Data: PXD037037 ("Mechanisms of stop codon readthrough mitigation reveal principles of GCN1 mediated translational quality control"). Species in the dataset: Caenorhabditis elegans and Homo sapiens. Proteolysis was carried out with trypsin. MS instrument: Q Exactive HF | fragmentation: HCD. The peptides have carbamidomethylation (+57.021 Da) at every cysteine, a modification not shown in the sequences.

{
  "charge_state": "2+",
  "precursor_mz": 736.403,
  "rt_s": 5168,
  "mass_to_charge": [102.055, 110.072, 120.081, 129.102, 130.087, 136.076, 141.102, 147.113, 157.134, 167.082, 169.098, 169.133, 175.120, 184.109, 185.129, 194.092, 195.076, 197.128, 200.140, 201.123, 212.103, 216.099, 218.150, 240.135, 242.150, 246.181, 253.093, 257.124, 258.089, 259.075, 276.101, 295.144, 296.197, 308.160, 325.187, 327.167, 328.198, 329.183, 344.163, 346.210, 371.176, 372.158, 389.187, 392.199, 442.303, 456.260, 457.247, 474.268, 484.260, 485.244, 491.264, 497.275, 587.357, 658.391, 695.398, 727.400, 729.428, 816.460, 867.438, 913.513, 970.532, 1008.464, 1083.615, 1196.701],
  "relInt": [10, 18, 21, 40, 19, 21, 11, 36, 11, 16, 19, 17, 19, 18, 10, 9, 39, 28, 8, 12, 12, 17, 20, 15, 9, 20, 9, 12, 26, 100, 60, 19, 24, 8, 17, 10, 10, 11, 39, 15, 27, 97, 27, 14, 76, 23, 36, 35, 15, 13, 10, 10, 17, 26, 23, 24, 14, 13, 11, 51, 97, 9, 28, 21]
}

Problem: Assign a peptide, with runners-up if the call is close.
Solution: {"QM[+15.9949]LLGPSAAIQQAK": 0.99}

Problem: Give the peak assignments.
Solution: y1-H2O at 129.102; y1-NH3 at 130.087; y1 at 147.113; AI-CO internal at 157.134; AI internal at 185.129; y2-H2O at 200.140; y2-NH3 at 201.123; b2-CH4SO at 212.103; y2 at 218.150; IQ internal at 242.150; QQ internal at 257.124; b2-H2O at 258.089; b2-NH3 at 259.075; b2 at 276.101; b3-CH4SO at 325.187; PSAA internal at 327.167; y3-H2O at 328.198; y3-NH3 at 329.183; y3 at 346.210; b3-H2O at 371.176; b3-NH3 at 372.158; b3 at 389.187; y4-H2O at 456.260; y4-NH3 at 457.247; y4 at 474.268; b4-H2O at 484.260; b4-NH3 at 485.244; y5 at 587.357; y6 at 658.391; prec-H2O²⁺ at 727.400; y7 at 729.428; y8 at 816.460; b9-H2O at 867.438; y9 at 913.513; y10 at 970.532; y11 at 1083.615; y12 at 1196.701

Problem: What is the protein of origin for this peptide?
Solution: Mitochondrial import receptor subunit TOM22 homolog (tomm-22, O17287, Caenorhabditis elegans), residues 94 to 107.

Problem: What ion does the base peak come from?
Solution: mz=259.075; ion=b2-NH3; description=the first 2 residues (QM), charge 1+ after loss of ammonia